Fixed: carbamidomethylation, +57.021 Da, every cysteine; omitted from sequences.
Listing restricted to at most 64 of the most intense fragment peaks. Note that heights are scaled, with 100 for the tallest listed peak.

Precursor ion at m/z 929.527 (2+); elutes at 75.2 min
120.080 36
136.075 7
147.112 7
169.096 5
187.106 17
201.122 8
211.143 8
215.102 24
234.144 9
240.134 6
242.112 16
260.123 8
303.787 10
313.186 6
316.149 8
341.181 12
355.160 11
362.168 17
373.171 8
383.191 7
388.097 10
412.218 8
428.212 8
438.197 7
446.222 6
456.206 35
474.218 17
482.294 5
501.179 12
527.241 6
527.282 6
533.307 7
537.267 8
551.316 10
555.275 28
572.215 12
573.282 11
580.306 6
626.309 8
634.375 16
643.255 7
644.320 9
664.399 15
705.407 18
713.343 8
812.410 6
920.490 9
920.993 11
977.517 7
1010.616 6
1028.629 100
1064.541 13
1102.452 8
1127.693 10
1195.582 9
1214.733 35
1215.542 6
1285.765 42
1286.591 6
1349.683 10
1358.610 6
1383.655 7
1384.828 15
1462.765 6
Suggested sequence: DVTGTVASVPLIASSIISK
Probability correct: 99%
PTMs: none; Explained intensity: 61%; Cleavages seen: 12 of 18; Residues the ladder does not order: D1-V2, P10-I12, S14-I17
Peak identities: 1028.629 = y10+, 1285.765 = y13+, 456.206 = b5-H2O+, 1214.733 = y12+, 555.275 = b6-H2O+, 215.102 = b2+, 705.407 = y7+, 187.106 = a2+, 474.218 = b5+, 634.375 = y6+, 242.112 = internal TGT-H2O, 1384.828 = y14+, 573.282 = b6+, 355.160 = b4-H2O+, 1127.693 = y11+, 644.320 = b7+, 234.144 = y2+, 373.171 = b4+, 260.123 = internal TGT, 626.309 = b7-H2O+, 316.149 = b3+, 713.343 = b8-H2O+, 201.122 = internal VT, 211.143 = internal PL, 147.112 = y1+, 446.222 = a5+, 812.410 = b9-H2O+, 1010.616 = y10-H2O+, 482.294 = internal PLIAS

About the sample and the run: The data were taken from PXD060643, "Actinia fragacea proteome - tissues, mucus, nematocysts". The specimen is from Actinia fragacea. The sample was digested using trypsin. Fragmentation: HCD; instrument: Q Exactive HF.